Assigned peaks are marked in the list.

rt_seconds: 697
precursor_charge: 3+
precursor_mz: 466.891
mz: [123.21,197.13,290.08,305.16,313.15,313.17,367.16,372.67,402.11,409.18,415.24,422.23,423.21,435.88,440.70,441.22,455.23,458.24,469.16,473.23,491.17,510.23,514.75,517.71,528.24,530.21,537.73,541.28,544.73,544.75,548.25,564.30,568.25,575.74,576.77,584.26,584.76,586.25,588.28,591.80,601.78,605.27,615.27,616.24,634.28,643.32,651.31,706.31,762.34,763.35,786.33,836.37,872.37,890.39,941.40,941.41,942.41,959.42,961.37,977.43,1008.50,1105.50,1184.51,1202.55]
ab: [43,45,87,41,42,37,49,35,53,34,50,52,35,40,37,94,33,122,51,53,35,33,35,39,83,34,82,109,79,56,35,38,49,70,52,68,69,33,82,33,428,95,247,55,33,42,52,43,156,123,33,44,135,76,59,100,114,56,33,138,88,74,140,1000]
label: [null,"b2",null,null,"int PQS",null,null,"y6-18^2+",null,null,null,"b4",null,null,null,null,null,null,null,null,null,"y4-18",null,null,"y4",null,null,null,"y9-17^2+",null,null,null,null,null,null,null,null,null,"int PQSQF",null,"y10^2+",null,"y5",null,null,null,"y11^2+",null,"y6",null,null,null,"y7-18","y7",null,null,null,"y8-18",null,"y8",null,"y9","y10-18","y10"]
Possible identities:
1. PVPQSQFSEHDK, almost certain
Mods: none; Theoretical neutral mass: 1397.6575 Da; Bonds covered: 8 of 11; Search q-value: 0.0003; Protein: Tight junction protein 1 (Tjp1, P39447); Species: Mus musculus; Measured neutral mass: 1397.651 Da; Order not shown by the fragments: E9-K12

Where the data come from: The sample derives from Mus musculus. The sample: material: bone marrow myeloma cells; treatment: immunoprecipitation with anti-YBX1 antibody; extract: YBX1 immunoprecipitate, in-gel trypsin digest. Protease for the digest: trypsin. Spectra from Q Exactive HF, fragmentation method CID.